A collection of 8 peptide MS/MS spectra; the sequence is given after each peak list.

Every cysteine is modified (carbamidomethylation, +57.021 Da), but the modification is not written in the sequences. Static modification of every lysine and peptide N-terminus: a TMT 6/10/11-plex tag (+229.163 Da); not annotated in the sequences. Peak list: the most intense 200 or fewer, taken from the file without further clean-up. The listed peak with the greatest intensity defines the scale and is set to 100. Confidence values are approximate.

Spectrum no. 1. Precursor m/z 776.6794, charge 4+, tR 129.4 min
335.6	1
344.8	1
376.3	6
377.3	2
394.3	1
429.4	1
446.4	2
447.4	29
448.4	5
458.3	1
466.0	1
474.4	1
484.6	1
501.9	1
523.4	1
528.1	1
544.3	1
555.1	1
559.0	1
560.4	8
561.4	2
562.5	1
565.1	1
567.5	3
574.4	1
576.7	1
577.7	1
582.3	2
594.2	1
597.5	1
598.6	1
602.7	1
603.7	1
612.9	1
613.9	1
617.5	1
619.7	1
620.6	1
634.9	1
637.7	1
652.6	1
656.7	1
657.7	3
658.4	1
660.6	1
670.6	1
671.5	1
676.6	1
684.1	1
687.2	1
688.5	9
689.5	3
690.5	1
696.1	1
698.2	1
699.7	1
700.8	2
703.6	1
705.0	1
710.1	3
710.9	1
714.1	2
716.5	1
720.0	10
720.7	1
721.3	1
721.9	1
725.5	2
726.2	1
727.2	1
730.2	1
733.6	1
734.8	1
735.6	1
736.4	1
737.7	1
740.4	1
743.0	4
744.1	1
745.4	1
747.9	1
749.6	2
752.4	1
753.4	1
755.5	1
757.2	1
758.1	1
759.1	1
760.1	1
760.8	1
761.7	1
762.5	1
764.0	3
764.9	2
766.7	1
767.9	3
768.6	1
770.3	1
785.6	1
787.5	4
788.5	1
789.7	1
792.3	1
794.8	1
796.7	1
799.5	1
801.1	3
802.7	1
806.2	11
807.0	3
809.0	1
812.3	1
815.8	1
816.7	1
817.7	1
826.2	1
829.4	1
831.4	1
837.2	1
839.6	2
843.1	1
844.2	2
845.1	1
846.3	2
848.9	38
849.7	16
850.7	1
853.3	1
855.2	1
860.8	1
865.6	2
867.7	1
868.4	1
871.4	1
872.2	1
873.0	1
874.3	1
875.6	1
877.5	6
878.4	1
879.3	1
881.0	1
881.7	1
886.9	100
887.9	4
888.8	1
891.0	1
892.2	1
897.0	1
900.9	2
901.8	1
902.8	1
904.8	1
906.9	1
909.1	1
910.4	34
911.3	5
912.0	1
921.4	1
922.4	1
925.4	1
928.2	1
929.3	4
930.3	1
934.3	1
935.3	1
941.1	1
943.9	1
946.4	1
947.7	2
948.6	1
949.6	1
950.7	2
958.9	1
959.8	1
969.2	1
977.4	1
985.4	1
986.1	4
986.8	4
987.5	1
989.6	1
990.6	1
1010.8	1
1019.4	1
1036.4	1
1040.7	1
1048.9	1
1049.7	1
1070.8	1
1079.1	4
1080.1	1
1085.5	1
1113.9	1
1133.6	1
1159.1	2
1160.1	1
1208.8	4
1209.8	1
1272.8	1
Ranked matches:
1. EHKDNIGSQYLLNWCVQIAK (prob. 0.99)
Protein's organism: Homo sapiens | Precursor neutral mass: 3102.688 Da
Interpreted peaks: 376.3: y(1) +K, 447.4: y(2) +A, 560.4: y(3) +I, 688.5: y(4) +Q, 787.5: y(5) +V, 567.5: y(7)²⁺ +WC, 929.3: b(12)²⁺, 986.1: b(13)²⁺ +N, 1079.1: b(14)²⁺ +W, 720.0: b(14)³⁺, 1159.1: b(15)²⁺ +C, 1208.8: b(16)²⁺ +V, 806.2: b(16)³⁺, 848.9: b(17)³⁺ +Q, 886.9: b(18)³⁺ +I, 910.4: b(19)³⁺ +A, 807.0: b(10)-H2O²⁺, 377.3: y(1)+i, 448.4: y(2)+i, 561.4: y(3)+i, 689.5: y(4)+i, 788.5: y(5)+i

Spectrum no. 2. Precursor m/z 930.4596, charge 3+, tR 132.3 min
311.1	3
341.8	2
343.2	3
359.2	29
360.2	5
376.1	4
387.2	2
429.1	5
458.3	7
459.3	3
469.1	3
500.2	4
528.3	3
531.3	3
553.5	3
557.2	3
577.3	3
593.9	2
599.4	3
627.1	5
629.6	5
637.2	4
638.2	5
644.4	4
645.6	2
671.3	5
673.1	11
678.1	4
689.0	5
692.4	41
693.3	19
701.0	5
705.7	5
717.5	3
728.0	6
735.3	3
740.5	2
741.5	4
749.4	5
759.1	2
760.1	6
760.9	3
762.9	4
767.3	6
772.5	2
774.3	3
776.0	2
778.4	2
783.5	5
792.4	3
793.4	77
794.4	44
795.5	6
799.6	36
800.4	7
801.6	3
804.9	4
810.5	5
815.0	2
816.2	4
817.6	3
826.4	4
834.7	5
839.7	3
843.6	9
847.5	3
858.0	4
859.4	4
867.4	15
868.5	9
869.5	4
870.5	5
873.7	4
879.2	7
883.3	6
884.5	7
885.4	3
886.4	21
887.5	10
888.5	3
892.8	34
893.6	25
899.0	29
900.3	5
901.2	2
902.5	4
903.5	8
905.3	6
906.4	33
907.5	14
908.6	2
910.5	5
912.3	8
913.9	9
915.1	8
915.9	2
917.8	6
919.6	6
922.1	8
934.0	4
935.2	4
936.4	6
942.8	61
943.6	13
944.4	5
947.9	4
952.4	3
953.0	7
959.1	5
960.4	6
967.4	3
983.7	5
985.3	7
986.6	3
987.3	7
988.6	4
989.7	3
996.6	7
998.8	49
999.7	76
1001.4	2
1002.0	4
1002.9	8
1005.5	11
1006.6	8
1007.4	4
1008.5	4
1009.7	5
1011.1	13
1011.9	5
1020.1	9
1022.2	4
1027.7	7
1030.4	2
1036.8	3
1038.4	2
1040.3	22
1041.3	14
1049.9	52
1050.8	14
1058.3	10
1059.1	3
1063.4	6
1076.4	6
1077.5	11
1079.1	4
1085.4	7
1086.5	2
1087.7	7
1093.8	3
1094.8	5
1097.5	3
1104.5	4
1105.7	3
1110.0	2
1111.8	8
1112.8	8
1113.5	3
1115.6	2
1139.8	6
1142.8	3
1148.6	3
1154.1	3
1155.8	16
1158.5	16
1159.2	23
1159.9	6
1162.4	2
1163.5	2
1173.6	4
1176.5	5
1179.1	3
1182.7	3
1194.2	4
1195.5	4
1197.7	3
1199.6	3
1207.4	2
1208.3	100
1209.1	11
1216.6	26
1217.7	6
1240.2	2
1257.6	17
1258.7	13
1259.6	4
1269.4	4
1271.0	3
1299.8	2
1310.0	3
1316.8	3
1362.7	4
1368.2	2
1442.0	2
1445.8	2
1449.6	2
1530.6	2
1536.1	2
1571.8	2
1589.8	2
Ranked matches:
1. LGGDVQSPNCPSEDVVITPESFGR (prob. 0.90)
Protein's organism: Homo sapiens | Precursor neutral mass: 2788.357 Da
Interpreted peaks: 692.4: y(6), 793.4: y(7) +T, 906.4: y(8) +I, 1005.5: y(9) +V, 343.2: b(1) +L, 671.3: b(5), 799.6: b(6) +Q, 886.4: b(7) +S, 1097.5: b(9) +PN, 1257.6: b(10) +C, 843.6: b(14)²⁺, 892.8: b(15)²⁺ +V, 942.8: b(16)²⁺ +V, 998.8: b(17)²⁺ +I, 1049.9: b(18)²⁺ +T, 1158.5: y(21)-NH3²⁺ or y(21)-H2O²⁺, 693.3: y(6)+i, 794.4: y(7)+i, 800.4: b(6)+i, 887.5: b(7)+i, 907.5: y(8)+i, 1006.6: y(9)+i, 1258.7: b(10)+i

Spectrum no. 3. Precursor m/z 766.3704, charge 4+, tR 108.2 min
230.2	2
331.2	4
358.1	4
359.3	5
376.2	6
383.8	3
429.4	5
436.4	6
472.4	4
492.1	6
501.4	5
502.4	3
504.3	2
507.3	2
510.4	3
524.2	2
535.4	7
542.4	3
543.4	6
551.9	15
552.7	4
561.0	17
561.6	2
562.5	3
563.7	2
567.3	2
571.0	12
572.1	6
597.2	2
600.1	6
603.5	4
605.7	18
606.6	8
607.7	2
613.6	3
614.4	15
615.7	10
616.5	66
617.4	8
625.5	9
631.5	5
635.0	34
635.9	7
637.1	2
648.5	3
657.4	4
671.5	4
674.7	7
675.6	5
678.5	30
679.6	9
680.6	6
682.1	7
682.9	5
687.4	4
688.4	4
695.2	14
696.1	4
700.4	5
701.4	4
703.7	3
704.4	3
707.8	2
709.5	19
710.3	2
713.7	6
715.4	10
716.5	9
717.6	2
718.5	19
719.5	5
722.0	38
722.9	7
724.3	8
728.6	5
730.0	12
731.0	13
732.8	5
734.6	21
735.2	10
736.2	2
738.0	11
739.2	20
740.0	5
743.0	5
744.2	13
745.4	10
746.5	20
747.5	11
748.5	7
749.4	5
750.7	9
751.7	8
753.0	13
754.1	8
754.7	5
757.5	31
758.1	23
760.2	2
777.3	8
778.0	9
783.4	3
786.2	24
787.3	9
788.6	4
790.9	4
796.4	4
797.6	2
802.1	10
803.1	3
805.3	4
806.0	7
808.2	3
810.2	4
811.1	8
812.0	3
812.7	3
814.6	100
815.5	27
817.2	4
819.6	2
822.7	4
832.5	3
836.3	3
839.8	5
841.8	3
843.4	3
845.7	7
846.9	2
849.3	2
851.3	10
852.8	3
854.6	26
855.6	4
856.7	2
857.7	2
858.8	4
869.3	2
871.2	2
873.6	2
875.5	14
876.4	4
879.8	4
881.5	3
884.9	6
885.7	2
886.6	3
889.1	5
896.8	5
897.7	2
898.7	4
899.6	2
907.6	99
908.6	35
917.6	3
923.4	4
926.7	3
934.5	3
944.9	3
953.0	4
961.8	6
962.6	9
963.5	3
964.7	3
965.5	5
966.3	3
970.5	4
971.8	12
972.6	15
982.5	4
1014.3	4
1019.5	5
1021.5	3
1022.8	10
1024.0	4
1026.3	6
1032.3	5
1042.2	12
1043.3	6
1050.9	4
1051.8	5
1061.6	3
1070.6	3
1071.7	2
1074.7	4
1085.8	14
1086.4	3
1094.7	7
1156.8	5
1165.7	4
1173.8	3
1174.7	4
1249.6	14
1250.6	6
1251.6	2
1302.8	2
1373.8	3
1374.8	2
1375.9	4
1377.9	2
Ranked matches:
1. EIAATCSGTEWGQSSGAASPGLFQAGHR (prob. 0.99)
Protein's organism: Homo sapiens | Precursor neutral mass: 3061.452 Da
Interpreted peaks: 982.5: y(9), 571.0: y(11)²⁺ +AS, 635.0: y(13)²⁺ +GA, 678.5: y(14)²⁺ +S, 722.0: y(15)²⁺ +S, 786.2: y(16)²⁺ +Q, 814.6: y(17)²⁺ +G, 907.6: y(18)²⁺ +W, 605.7: y(18)³⁺, 971.8: y(19)²⁺ +E, 1022.8: y(20)²⁺ +T, 359.3: b(1) +E, 472.4: b(2) +I, 614.4: b(4) +AA, 875.5: b(6) +TC, 962.6: b(7) +S, 1019.5: b(8) +G, 561.0: b(9)²⁺ +T, 1249.6: b(10) +E, 718.5: b(11)²⁺ +W, 854.6: b(14)²⁺ +GQS, 1042.2: y(21)-H2O²⁺, 715.4: y(6) or b(5), 876.4: b(6)+i, 963.5: b(7)+i

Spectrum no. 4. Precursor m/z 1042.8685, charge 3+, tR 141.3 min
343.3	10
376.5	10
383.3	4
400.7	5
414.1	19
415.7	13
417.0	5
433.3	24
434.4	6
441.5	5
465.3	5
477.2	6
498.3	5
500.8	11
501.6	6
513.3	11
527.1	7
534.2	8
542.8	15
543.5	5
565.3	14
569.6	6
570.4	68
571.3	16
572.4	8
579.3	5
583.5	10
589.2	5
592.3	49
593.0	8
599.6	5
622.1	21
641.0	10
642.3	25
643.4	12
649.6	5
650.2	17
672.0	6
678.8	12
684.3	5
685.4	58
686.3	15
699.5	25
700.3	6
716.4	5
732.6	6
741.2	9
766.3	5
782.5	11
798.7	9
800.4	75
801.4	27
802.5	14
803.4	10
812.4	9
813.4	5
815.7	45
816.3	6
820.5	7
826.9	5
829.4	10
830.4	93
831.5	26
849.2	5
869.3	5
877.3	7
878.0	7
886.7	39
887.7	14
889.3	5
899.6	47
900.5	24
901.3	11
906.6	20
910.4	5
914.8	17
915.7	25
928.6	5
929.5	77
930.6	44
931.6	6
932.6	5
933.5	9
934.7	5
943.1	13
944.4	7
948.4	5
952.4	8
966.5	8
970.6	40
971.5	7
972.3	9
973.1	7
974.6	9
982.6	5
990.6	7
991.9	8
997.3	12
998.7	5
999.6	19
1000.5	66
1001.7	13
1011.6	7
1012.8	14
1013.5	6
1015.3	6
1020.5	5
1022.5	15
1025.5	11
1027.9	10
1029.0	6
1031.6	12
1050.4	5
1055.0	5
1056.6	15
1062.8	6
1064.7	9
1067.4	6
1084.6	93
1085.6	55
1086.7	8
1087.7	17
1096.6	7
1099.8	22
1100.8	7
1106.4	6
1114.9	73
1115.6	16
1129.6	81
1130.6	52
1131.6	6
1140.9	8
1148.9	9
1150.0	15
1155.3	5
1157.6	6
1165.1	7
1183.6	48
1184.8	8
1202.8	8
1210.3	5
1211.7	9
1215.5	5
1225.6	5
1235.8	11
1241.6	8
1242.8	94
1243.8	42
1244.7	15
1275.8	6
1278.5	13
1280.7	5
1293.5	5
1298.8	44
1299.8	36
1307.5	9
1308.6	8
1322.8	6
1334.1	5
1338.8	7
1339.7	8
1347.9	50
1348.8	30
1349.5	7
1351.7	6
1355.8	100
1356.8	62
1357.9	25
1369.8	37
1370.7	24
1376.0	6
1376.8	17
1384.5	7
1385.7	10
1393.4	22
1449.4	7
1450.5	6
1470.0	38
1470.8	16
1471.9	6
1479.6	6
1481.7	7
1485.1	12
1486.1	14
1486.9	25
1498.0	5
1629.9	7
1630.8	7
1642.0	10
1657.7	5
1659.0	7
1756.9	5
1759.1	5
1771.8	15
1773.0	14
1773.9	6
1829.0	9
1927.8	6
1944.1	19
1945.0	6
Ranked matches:
1. LAVEGMVAELINCQADVNAVDDHGK (prob. 0.99)
Protein's organism: Homo sapiens | Precursor neutral mass: 3125.584 Da
Interpreted peaks: 433.3: y(2) +GK, 570.4: y(3) +H, 685.4: y(4) +D, 800.4: y(5) +D, 899.6: y(6) +V, 970.6: y(7) +A, 1084.6: y(8) +N, 542.8: y(8)²⁺, 1183.6: y(9) +V, 592.3: y(9)²⁺, 1298.8: y(10) +D, 1369.8: y(11) +A, 1657.7: y(13) +CQ, 1771.8: y(14) +N, 886.7: y(14)²⁺, 943.1: y(15)²⁺ +I, 999.6: y(16)²⁺ +L, 1099.8: y(18)²⁺ +AE, 343.3: b(1) +L, 513.3: b(3) +AV, 642.3: b(4) +E, 699.5: b(5) +G, 830.4: b(6) +M, 929.5: b(7) +V, 1000.5: b(8) +A, 1129.6: b(9) +E, 1242.8: b(10) +L, 1355.8: b(11) +I, 1470.0: b(12) +N, 1629.9: b(13) +C, 815.7: b(13)²⁺, 1829.0: b(15) +QA, 1944.1: b(16) +D, 1114.9: b(19)²⁺ +VNA, 1347.9: b(23)²⁺, 1280.7: y(10)-H2O, 1351.7: y(11)-H2O, 812.4: b(6)-H2O, 982.6: b(8)-H2O, 829.4: y(13)²⁺ or y(21)³⁺, 434.4: y(2)+i, 571.3: y(3)+i, 643.4: b(4)+i, 686.3: y(4)+i, 700.3: b(5)+i, 801.4: y(5)+i, 813.4: b(6)-H2O+i, 831.5: b(6)+i, 900.5: y(6)+i, 930.6: b(7)+i, 971.5: y(7)+i, 1001.7: b(8)+i, 1085.6: y(8)+i, 1130.6: b(9)+i, 1184.8: y(9)+i, 1243.8: b(10)+i, 1299.8: y(10)+i, 1356.8: b(11)+i, 1370.7: y(11)+i, 1470.8: b(12)+i, 1630.8: b(13)+i, 1773.0: y(14)+i, 1945.0: b(16)+i

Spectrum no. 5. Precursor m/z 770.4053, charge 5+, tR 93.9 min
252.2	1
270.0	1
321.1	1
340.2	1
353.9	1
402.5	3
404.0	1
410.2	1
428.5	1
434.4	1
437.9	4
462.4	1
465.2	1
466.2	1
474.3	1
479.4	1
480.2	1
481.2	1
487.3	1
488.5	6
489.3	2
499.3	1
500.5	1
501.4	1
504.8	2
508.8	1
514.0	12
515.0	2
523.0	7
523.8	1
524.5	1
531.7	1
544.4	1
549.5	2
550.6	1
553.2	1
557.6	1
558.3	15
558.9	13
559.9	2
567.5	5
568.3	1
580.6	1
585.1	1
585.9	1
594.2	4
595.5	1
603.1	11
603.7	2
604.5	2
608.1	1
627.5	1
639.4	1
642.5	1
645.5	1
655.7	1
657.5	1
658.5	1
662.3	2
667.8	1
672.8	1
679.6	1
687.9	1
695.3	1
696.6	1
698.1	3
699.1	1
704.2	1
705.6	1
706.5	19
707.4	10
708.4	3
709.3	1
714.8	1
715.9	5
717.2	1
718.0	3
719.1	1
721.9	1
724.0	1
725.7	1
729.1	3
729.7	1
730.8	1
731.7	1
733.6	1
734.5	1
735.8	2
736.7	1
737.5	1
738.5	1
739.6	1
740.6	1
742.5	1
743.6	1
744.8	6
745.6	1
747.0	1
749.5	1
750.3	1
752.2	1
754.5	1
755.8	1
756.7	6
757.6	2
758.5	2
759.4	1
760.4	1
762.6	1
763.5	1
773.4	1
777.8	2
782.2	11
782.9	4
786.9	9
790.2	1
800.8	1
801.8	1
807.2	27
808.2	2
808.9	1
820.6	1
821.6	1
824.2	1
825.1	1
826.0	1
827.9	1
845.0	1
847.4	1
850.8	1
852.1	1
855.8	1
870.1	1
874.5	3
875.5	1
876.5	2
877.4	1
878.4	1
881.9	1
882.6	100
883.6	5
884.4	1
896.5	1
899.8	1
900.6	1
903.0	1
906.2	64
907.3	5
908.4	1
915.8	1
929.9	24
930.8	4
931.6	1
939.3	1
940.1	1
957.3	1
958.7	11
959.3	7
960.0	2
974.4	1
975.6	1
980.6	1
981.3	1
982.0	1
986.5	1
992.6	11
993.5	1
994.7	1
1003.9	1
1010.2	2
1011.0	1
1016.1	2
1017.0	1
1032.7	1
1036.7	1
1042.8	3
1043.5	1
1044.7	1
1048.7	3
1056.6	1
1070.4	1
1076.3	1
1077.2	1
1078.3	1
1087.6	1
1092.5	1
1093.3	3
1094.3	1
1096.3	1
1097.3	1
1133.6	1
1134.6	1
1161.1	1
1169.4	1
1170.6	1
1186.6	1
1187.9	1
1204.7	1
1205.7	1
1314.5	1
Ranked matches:
1. MTPFPATSAAPEPHPSTSTAQPVTPKPTSQATR (prob. 0.99)
Protein's organism: Homo sapiens | Precursor neutral mass: 3846.990 Da
Interpreted peaks: 807.2: y(21)³⁺, 882.6: y(23)³⁺ +PE, 906.2: y(24)³⁺ +A, 929.9: y(25)³⁺ +A, 958.7: y(26)³⁺ +S, 992.6: y(27)³⁺ +T, 706.5: b(4), 874.5: b(6) +PA, 603.1: b(10)²⁺, 707.4: b(4)+i, 875.5: b(6)+i

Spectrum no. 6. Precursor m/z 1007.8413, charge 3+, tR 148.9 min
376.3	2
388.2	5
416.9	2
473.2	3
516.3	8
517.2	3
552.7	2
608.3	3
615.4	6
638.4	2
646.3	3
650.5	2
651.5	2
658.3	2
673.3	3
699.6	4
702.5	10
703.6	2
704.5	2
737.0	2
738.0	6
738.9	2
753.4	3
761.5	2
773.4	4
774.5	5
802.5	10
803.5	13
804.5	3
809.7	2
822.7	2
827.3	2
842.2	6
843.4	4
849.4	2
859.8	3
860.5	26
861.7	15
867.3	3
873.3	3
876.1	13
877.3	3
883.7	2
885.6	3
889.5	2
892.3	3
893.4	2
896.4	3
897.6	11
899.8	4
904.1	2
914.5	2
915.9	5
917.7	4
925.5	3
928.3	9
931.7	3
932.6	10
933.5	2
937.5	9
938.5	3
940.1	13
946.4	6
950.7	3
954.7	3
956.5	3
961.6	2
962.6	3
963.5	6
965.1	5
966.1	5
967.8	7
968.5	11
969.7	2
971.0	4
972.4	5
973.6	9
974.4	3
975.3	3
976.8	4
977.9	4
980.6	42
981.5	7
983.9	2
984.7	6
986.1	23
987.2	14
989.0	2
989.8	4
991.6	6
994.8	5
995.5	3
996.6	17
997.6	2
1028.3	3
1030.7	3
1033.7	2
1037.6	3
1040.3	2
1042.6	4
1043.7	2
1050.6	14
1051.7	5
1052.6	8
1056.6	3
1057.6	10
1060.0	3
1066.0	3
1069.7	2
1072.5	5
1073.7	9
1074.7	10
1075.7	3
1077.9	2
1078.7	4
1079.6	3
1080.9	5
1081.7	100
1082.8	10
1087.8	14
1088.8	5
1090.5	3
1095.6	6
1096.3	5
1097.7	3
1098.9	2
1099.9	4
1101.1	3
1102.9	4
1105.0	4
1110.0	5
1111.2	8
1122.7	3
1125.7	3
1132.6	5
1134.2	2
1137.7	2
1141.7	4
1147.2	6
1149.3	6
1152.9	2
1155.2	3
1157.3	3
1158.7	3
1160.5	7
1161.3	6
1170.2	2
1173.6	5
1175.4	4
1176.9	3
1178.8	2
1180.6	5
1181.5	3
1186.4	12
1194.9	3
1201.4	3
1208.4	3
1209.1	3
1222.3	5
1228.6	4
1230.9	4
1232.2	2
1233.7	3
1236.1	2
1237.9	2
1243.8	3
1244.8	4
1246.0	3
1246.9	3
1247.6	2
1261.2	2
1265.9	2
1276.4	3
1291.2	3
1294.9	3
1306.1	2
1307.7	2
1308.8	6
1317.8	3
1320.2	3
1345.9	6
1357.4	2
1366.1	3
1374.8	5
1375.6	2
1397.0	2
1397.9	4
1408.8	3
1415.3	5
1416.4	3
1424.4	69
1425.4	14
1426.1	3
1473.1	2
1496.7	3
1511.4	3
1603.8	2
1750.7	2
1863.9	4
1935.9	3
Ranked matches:
1. MGSENLNEQLEEFLANIGTSVQNVR (prob. 0.90)
Protein's organism: Homo sapiens | Precursor neutral mass: 3020.502 Da
Interpreted peaks: 516.3: y(4), 615.4: y(5) +V, 702.5: y(6) +S, 803.5: y(7) +T, 860.5: y(8) +G, 973.6: y(9) +I, 1087.8: y(10) +N, 1158.7: y(11) +A, 1603.8: b(12), 802.5: b(12)²⁺, 876.1: b(13)²⁺ +F, 1863.9: b(14) +L, 932.6: b(14)²⁺, 1081.7: b(17)²⁺ +ANI, 1424.4: b(24)²⁺, 517.2: y(4)+i, 703.6: y(6)+i, 804.5: y(7)+i, 861.7: y(8)+i, 974.4: y(9)+i, 1088.8: y(10)+i

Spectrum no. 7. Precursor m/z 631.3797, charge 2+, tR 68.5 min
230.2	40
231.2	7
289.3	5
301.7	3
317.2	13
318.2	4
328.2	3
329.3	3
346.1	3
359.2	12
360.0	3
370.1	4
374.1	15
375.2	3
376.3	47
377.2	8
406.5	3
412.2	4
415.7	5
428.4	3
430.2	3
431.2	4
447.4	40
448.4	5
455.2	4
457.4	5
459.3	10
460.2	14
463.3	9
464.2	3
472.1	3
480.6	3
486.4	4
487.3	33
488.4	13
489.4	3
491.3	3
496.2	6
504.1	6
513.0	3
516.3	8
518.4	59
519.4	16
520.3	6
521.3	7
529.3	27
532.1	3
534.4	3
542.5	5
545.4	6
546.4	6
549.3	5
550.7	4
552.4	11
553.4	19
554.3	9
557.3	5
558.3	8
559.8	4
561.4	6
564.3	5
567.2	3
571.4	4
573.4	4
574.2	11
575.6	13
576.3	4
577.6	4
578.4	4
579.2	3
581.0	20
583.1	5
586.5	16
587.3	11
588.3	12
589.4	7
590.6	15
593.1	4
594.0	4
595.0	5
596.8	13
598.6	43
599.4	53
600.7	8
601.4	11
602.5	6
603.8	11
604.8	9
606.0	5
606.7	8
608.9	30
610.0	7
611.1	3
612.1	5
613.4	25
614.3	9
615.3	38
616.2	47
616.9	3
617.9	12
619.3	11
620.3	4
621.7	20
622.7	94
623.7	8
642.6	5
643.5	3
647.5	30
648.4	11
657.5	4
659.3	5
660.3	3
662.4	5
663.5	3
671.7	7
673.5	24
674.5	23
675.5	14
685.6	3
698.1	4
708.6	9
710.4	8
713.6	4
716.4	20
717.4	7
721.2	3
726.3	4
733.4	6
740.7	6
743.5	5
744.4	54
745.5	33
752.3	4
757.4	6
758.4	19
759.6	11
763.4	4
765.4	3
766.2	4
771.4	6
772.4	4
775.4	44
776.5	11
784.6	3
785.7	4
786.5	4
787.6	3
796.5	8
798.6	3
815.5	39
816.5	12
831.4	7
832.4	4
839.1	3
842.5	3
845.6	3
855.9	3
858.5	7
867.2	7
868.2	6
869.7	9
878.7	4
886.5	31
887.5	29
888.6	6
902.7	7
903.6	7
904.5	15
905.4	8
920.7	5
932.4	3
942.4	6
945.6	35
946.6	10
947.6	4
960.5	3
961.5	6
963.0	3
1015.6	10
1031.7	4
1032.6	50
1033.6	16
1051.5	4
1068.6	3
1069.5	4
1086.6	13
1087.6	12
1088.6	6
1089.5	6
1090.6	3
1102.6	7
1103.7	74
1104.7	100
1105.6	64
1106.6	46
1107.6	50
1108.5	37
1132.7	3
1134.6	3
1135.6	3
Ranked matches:
1. SGLQEAAK (prob. 0.99)
Protein's organism: Homo sapiens | Precursor neutral mass: 1260.745 Da
Interpreted peaks: 376.3: y(1) +K, 447.4: y(2) +A, 518.4: y(3) +A, 647.5: y(4) +E, 775.4: y(5) +Q, 945.6: y(7) +GL, 317.2: b(1) +S, 374.1: b(2) +G, 487.3: b(3) +L, 615.3: b(4) +Q, 744.4: b(5) +E, 815.5: b(6) +A, 886.5: b(7) +A, 359.2: y(1)-NH3, 758.4: y(5)-NH3, 459.3: a(3), 716.4: a(5), 622.7: precursor-H2O²⁺, 375.2: b(2)+i, 377.2: y(1)+i, 448.4: y(2)+i, 488.4: b(3)+i, 519.4: y(3)+i, 648.4: y(4)+i, 745.5: b(5)+i, 759.6: y(5)-NH3+i, 776.5: y(5)+i, 816.5: b(6)+i, 946.6: y(7)+i

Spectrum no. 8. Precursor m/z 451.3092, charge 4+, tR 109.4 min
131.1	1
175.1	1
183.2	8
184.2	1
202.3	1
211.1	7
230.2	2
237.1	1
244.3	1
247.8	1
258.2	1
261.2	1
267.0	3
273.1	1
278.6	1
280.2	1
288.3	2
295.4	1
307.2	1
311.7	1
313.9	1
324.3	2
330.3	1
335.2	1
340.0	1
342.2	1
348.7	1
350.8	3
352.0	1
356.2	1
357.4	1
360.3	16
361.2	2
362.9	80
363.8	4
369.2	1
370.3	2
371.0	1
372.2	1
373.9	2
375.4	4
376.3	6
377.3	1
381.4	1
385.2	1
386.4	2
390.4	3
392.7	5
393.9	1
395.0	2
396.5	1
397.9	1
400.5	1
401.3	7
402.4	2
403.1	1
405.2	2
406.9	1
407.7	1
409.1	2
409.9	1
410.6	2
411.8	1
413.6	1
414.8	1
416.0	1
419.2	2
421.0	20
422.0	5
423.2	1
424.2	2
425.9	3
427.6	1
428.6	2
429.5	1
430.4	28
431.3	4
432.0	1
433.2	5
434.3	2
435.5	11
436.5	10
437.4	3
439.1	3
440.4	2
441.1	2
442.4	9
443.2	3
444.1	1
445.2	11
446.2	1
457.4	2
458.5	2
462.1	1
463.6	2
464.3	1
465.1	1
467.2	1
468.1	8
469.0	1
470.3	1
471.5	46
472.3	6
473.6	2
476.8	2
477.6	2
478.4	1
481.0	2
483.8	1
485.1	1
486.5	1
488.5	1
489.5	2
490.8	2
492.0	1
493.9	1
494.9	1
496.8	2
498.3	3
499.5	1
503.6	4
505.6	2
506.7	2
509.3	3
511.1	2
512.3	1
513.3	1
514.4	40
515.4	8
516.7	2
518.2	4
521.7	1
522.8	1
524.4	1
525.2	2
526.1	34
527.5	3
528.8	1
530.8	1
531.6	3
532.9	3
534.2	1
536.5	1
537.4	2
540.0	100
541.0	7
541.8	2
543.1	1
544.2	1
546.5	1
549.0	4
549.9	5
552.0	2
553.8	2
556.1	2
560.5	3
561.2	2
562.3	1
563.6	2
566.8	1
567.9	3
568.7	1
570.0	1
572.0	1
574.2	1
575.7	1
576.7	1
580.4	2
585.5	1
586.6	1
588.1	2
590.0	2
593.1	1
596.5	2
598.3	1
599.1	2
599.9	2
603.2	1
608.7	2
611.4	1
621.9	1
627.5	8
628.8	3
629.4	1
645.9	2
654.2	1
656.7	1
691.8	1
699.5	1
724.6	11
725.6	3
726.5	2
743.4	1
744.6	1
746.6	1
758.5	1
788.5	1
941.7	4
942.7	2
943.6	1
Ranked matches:
1. KLAVAHPLLLLR (prob. 0.99)
Protein's organism: Homo sapiens | Precursor neutral mass: 1801.208 Da
Interpreted peaks: 401.3: y(3) +LLR, 514.4: y(4) +L, 627.5: y(5) +L, 724.6: y(6) +P, 362.9: y(6)²⁺, 941.7: b(5), 471.5: b(5)²⁺, 540.0: b(6)²⁺ +H, 360.3: b(6)³⁺, 430.4: b(8)³⁺ +PL, 402.4: y(3)+i, 515.4: y(4)+i, 725.6: y(6)+i, 942.7: b(5)+i

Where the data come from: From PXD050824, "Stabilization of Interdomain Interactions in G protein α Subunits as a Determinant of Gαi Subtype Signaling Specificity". Taxonomy: Homo sapiens. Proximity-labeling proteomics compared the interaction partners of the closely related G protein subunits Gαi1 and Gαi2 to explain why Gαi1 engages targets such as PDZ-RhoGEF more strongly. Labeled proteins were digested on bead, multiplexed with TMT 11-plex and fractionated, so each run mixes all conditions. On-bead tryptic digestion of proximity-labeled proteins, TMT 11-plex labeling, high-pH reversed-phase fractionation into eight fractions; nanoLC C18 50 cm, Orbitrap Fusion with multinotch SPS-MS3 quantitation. Digestion of the proteins employed trypsin. Recorded with CID fragmentation (instrument: Orbitrap Fusion). Fragment m/z values are accurate only to about 0.5.